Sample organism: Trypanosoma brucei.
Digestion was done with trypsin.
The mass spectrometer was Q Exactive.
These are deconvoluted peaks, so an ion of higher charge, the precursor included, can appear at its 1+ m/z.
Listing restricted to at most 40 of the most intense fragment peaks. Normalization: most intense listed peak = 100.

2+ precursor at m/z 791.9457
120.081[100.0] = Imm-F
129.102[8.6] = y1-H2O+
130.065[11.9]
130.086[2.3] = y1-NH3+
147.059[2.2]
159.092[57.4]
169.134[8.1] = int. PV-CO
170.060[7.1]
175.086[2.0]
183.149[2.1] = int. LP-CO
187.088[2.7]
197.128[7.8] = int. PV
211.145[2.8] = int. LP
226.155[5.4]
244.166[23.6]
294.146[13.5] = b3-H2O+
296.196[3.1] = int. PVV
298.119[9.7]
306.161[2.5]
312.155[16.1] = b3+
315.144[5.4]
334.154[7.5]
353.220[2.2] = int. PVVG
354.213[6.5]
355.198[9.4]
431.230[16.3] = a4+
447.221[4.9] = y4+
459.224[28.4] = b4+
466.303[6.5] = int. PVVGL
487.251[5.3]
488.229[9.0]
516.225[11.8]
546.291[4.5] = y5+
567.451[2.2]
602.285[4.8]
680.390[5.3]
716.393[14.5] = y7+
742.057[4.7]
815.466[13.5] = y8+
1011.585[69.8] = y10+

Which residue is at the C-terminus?
Lysine, i.e. K.

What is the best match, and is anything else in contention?
[Gln->pyro-Glu]-QTVFLPVVGLVDANK [0.99]

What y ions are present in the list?
y4, y5, y7, y8 and y10.

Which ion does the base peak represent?
For m/z 120.081, the assignment is Imm-F: the immonium ion of phenylalanine.